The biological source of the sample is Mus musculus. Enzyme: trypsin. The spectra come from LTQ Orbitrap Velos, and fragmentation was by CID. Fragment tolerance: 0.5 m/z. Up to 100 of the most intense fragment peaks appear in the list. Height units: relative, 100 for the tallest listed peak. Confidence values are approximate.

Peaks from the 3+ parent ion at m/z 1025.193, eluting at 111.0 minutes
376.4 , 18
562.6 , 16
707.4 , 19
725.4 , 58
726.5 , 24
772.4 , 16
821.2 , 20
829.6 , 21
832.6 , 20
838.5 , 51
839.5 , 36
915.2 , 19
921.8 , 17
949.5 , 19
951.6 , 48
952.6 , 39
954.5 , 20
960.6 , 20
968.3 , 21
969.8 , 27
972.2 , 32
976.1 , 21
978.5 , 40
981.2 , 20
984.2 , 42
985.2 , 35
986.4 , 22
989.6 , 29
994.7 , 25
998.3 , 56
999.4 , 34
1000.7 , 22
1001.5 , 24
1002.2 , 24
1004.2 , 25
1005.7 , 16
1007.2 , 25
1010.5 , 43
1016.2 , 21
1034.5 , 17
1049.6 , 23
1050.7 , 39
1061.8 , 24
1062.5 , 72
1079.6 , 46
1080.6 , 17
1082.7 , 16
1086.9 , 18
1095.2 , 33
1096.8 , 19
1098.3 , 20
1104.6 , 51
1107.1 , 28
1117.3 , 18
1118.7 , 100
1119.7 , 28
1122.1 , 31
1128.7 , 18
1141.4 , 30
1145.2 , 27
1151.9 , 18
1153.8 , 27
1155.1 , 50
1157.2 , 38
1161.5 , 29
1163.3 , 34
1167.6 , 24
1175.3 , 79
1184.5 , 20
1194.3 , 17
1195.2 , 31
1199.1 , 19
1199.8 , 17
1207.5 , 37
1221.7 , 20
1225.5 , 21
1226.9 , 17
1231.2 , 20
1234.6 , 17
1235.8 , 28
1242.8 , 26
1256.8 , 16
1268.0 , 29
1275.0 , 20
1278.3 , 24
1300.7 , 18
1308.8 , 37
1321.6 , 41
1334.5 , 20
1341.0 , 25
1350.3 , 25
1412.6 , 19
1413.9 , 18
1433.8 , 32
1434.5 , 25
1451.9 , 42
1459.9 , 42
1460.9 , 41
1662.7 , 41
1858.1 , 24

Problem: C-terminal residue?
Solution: It is lysine (K).

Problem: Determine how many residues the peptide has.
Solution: 22 amino acid residues.

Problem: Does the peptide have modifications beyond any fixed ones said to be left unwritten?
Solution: Yes, the peptide is modified: a TMT 6/10/11-plex tag on the N-terminus, N-ethylmaleimide on C9, N-ethylmaleimide on C12 and a TMT 6/10/11-plex tag on K22.

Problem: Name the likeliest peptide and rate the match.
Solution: (tmt)-EVFGSGTAC(nem)QVC(nem)PVHQILYEGK(tmt)
Est. probability: 99%

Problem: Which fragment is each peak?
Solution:
- y_1+, 376.4
- y_4+, 725.4
- y_4+ isotope, 726.5
- y_11++, 821.2
- y_5+, 838.5
- y_6+, 951.6
- b_8+, 978.5
- b_15++, 998.3
- y_7+, 1079.6
- y_7+ isotope, 1080.6
- b_17++, 1118.7
- y_17++, 1163.3
- b_18++, 1175.3
- b_19++, 1256.8
- y_20++, 1308.8
- b_20++, 1321.6
- b_10+, 1334.5
- b_11+, 1433.8

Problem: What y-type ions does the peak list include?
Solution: y1, y4, y5, y6, y7, y11, y17 and y20.

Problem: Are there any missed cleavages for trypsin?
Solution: Count: 0.

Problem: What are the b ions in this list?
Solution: b8, b10, b11, b15, b17, b18, b19 and b20.